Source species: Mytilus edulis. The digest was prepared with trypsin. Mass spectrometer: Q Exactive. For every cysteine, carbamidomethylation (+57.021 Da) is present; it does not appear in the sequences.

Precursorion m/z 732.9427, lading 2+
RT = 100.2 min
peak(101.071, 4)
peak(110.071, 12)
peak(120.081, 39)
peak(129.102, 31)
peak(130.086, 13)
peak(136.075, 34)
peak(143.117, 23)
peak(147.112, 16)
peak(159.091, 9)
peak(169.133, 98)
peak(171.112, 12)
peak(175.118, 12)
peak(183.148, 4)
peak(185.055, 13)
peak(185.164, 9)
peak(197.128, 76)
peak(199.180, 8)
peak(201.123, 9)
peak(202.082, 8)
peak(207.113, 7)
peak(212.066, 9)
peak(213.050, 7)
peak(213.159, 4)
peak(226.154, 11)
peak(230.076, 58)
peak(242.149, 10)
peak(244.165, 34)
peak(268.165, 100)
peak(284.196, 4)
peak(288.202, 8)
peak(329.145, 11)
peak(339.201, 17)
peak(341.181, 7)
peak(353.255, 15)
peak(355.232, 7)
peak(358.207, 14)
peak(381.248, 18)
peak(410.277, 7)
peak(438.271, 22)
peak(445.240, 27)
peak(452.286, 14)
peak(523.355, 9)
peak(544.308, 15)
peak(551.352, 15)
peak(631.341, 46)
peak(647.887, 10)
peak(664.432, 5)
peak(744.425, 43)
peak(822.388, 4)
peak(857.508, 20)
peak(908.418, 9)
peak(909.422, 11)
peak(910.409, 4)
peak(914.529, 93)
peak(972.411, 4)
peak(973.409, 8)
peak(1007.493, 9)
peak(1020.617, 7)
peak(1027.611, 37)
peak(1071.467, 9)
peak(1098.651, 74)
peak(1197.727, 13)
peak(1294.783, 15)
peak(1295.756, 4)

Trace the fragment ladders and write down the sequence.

The neutral mass calculated from the precursor m/z 732.9427 and charge 2+ is 1463.871 Da.

The y-ion series, read from the C-terminus, with a start of 19.018 (water plus a proton):
y1 147.112: +128.094 = K
y2 244.165: +97.053 = P
y3 358.207: +114.042 = N
y4 445.240: +87.033 = S
y5 544.308: +99.068 = V
y6 631.341: +87.033 = S
y7 744.425: +113.084 = L/I
y8 857.508: +113.083 = L/I
y9 914.529: +57.021 = G
y10 1027.611: +113.082 = L/I
y11 1098.651: +71.040 = A
y12 1197.727: +99.076 = V
y13 1294.783: +97.056 = P
What is left from the last y ion to MH+: 170.10 = a gap that may be A + V, or G + L/I (this step gives no order)

In the b series, reading runs from the N-terminus and begins at a proton (1.007):
b2 171.112: +170.105 = a gap that may be A + V, or G + L/I (this step gives no order)
b3 268.165: +97.053 = P
b5 438.271: +170.106 = a gap that may be A + V, or G + L/I (this step gives no order)
b6 551.352: +113.081 = L/I

These steps get as far as [170.105 Da]PVALGLLSVSNPK, leaving the gaps open. Read L as L or I.

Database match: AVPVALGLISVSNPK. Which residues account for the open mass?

AV weighs 170.106, for the gap of 170.105.
Whole peptide: calculated 1463.871 Da, measured 1463.871.

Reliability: 99%
Annotation:
- 147.112: y1
- 244.165: y2
- 358.207: y3
- 445.240: y4
- 544.308: y5
- 631.341: y6
- 744.425: y7
- 857.508: y8
- 914.529: y9
- 1027.611: y10
- 1098.651: y11
- 1197.727: y12
- 1294.783: y13
- 647.887: y13(2+)
- 171.112: b2
- 268.165: b3
- 438.271: b5
- 551.352: b6
- 129.102: y1-H2O
- 130.086: y1-NH3
- 226.154: y2-H2O
- 341.181: y3-NH3
- 143.117: a2
- 410.277: a5
- 523.355: a6
- 169.133: internal-VP-CO
- 197.128: internal-VP
- 201.123: internal-IS
- 202.082: internal-SN
- 242.149: internal-ALG
- 284.196: internal-VAL
- 355.232: internal-ALGL
- 381.248: internal-PVAL